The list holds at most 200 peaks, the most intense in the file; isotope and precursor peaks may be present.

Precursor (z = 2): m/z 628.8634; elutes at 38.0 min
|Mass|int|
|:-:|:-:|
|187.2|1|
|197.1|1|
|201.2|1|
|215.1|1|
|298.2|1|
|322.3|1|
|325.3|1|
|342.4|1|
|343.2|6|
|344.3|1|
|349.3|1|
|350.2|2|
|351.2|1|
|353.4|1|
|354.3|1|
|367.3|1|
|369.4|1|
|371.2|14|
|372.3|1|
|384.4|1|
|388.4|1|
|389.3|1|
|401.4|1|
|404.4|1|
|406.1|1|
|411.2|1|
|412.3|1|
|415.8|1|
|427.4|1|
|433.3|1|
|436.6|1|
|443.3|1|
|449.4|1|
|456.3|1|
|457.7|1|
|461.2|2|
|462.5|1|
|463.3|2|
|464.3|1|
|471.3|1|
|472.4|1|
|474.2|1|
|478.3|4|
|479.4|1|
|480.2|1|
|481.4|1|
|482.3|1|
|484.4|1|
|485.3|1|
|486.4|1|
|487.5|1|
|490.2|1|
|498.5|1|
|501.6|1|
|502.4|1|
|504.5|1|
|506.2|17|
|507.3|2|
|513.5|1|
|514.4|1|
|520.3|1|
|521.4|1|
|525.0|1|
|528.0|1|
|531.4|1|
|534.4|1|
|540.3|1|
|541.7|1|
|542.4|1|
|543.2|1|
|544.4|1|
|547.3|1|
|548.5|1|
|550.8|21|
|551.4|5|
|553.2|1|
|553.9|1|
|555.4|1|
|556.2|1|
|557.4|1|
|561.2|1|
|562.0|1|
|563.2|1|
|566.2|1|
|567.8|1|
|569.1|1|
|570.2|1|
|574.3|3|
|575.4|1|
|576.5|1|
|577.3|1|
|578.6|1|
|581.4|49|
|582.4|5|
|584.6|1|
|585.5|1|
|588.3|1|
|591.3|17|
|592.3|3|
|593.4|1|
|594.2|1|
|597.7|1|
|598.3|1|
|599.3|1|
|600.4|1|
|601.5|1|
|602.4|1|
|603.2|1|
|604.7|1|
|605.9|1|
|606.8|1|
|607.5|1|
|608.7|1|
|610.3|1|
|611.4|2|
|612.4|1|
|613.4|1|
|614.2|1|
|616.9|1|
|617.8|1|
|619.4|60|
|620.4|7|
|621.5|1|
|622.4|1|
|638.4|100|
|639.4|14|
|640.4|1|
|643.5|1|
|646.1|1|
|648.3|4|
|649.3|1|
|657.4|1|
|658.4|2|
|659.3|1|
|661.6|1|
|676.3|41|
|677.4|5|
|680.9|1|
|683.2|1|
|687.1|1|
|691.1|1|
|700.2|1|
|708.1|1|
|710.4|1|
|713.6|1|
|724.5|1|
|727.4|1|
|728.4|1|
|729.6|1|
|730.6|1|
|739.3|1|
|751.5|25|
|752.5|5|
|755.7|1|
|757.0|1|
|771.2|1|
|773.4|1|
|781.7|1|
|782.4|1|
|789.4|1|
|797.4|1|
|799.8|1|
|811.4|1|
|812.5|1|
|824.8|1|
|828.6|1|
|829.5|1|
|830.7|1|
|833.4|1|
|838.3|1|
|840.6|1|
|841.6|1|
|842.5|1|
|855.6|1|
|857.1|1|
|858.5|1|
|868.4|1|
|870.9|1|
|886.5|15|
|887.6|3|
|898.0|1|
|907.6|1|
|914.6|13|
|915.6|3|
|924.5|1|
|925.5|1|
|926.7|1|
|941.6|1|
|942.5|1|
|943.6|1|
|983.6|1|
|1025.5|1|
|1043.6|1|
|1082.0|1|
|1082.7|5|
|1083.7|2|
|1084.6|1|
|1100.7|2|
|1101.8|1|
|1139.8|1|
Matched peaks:
| m/z | ion |
|---|---|
| 371.2 | y_3 +PVR |
| 581.4 | y_5 +PL |
| 638.4 | y_6 +G |
| 751.5 | y_7 +L |
| 914.6 | y_8 +Y |
| 1100.7 | y_9 +W |
| 550.8 | y_9^2 |
| 343.2 | b_3 +GVW |
| 506.2 | b_4 +Y |
| 619.4 | b_5 +L |
| 676.3 | b_6 +G |
| 886.5 | b_8 +PL |
| 1082.7 | b_10 +PV |
| 478.3 | a_4 |
| 591.3 | a_5 |
| 648.3 | a_6 |
| 372.3 | y_3+i |
| 507.3 | b_4+i |
| 582.4 | y_5+i |
| 639.4 | y_6+i |
| 677.4 | b_6+i |
| 752.5 | y_7+i |
| 887.6 | b_8+i |
| 915.6 | y_8+i |
| 1101.8 | y_9+i |
First choice: GVWYLGPLPVR, 99%
Molecular formula: C62H93N15O13
Theoretical neutral mass: 1255.7077 Da
Error: +3.6 ppm
Explained intensity: 81%
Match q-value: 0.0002
Residues the ladder does not order: G1-V2, P7-L8, P9-V10

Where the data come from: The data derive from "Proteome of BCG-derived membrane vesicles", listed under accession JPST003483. Sample from Mycobacterium tuberculosis variant bovis BCG. Conditions of this sample: strain: BCG; material: membrane vesicles; extract: SDS-PAGE in-gel tryptic digest. Digestion protease: trypsin. The spectra were recorded on LTQ Orbitrap Velos Pro. The fragment scans are low resolution (about ±0.5 m/z).